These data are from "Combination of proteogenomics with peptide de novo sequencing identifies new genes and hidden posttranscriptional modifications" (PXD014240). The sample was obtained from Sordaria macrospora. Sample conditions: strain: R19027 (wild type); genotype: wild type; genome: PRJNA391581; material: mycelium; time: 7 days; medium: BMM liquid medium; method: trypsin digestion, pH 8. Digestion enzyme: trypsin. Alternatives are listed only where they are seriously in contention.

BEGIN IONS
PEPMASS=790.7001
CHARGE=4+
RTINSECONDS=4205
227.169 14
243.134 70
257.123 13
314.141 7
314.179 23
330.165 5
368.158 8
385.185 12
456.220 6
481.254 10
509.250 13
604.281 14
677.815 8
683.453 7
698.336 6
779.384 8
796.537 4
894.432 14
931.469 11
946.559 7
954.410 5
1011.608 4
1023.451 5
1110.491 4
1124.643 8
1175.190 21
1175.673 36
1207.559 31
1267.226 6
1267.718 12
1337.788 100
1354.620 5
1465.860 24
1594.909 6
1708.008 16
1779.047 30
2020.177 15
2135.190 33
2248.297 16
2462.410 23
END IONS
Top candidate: IEAAGGQAITLDQLALEKPTGANTLLLRGPK (99%)
Mods: none | Theoretical neutral mass: 3158.7663 Da | Error: +1.6 ppm | Bond coverage: 16 of 30 | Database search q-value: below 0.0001 | Species: Sordaria macrospora | Measured neutral mass: 3158.771 Da
Annotated peaks:
m/z 243.13: b(2)
m/z 257.12: int(GQA)
m/z 314.14: int(AGGQ)
m/z 330.17: int(TLD)
m/z 683.45: y(6)
m/z 698.34: b(8)
m/z 796.54: y(7)
m/z 946.56: y(18) 2+
m/z 1011.61: y(9)
m/z 1124.64: y(21) 2+
m/z 1175.19: y(22) 2+
m/z 1267.23: y(24) 2+
m/z 1267.72: y(24) 2+ isotope
m/z 1337.79: y(13)
m/z 1465.86: y(14)
m/z 1594.91: y(15)
m/z 1708.01: y(16)
m/z 1779.05: y(17)
m/z 2020.18: y(19)
m/z 2135.19: y(20)
m/z 2248.30: y(21)
m/z 2462.41: y(23)